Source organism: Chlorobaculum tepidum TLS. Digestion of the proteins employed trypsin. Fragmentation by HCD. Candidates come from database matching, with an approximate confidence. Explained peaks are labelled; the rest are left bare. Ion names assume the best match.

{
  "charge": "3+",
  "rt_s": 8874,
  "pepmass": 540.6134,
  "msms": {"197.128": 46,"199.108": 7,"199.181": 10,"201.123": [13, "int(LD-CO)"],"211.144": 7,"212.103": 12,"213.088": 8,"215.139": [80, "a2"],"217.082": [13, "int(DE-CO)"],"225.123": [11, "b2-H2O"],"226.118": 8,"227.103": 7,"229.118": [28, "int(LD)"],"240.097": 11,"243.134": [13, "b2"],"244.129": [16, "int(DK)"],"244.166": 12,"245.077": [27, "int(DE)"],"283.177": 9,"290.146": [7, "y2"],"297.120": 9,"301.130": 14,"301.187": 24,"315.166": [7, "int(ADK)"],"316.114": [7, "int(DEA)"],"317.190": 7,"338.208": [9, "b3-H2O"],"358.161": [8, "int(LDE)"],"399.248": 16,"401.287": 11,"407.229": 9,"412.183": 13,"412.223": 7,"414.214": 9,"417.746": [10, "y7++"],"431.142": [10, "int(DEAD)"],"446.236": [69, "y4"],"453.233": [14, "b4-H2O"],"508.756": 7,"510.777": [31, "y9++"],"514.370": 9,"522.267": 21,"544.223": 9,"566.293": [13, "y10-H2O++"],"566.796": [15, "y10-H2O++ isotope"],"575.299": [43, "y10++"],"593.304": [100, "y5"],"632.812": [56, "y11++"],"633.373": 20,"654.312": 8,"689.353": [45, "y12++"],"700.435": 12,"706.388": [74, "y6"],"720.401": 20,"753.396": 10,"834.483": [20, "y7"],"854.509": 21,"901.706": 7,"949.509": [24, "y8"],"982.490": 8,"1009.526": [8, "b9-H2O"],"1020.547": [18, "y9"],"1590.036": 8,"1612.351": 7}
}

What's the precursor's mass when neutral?
Take the m/z, subtract 1.00728, multiply what remains by 3, and you get 1618.818 Da.

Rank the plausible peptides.
ELLDEADKLFGVDR 99%
Another precursor seems to contribute: YHLPELM[Oxidation]SPLTFR (3+, m/z 540.61): b2 301.130, b3 414.214, y5 633.373, y6 720.401, b6 753.396